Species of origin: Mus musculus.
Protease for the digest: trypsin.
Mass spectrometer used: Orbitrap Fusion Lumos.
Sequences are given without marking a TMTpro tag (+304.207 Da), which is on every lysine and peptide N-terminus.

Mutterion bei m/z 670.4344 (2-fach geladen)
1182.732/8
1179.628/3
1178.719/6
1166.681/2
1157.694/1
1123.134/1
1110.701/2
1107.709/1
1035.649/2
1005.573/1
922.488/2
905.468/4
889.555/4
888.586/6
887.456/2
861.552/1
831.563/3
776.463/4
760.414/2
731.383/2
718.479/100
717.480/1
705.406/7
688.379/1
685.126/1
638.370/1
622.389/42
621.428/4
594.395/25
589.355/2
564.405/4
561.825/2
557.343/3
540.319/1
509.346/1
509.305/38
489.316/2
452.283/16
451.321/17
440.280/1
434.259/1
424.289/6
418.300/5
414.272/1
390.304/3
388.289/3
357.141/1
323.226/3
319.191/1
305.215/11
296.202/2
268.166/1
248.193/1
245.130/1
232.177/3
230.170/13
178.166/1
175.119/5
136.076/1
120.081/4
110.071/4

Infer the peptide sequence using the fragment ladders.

The precursor is at m/z 670.4344, its charge is 2+, and its neutral mass is 1338.854 Da.

y ladder, read from the C-terminal end, beginning with water plus a proton (19.018):
y1 451.321: +432.303 = K(+304.21)
y2 564.405: +113.084 = L/I
y3 621.428: +57.023 = G
y4 718.479: +97.051 = P
y5 831.563: +113.084 = L/I
y6 888.586: +57.023 = G
Subtracting the last y ion from MH+: 451.28 = F with the terminal +304.21

b ladder, starting at 1.007 for a proton, read from the N-terminus:
b1 452.283: +451.276 = F with the terminal +304.21
b2 509.305: +57.022 = G
b3 622.389: +113.084 = L/I
b5 776.463: +154.074 = possibly G + P
b6 889.555: +113.092 = L/I
The whole peptide (MH+ - H2O) lies 432.30 above the last b ion, matching K(+304.21)

Matched peptide: FGIPGLK. Calculated mass: 1338.852 Da. The ladders do not distinguish L from I.

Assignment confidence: very strong, 99%
Assigned peaks: 120.081: imm. F, 268.166: internal GIP, 305.215: cleaved tag, 424.289: a1, 451.321: y1, 452.283: b1, 509.305: b2, 564.405: y2, 594.395: a3, 621.428: y3, 622.389: b3, 718.479: y4, 776.463: b5, 831.563: y5, 861.552: a6, 888.586: y6, 889.555: b6